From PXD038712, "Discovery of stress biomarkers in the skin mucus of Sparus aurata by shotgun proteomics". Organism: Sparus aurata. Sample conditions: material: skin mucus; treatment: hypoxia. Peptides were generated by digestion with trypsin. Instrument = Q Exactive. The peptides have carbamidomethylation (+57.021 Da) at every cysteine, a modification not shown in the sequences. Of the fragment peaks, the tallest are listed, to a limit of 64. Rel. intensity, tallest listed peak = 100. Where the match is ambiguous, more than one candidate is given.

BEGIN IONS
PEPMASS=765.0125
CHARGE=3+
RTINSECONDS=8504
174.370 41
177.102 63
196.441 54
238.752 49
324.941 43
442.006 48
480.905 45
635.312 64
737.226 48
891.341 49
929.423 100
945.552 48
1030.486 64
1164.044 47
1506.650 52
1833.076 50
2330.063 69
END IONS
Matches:
  GFFDPNTQENLTYMEMLSR: toss-up, 60%
Matched peaks:
635.31: y5
929.42: y7 +YM
1030.49: y8 +T
177.10: a2